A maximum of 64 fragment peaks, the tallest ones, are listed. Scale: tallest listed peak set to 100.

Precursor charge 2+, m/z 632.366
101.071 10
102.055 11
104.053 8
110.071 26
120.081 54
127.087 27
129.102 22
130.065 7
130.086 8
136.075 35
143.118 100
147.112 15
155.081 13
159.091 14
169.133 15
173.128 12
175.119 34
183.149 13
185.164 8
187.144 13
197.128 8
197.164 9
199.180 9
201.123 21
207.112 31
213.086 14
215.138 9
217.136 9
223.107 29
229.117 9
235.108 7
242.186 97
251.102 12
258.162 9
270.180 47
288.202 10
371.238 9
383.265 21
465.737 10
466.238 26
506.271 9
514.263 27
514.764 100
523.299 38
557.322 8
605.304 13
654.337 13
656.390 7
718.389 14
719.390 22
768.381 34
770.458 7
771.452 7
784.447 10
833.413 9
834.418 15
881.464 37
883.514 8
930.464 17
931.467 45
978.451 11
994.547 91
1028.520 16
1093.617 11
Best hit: [Carbamidomethyl]-LVLLNMPGPPR - 80%
Neutral mass: 1262.717 Da
Fragment assignments: 104.053 (M immonium) | 143.118 (a1) | 175.119 (y1) | 242.186 (a2) | 270.180 (b2) | 383.265 (b3) | 506.271 (y5-NH3) | 523.299 (y5) | 654.337 (y6) | 768.381 (y7) | 881.464 (y8) | 994.547 (y9) | 1093.617 (y10)

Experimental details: Origin (species): Mus musculus. The protease used was trypsin. Setup: Q Exactive Plus, HCD.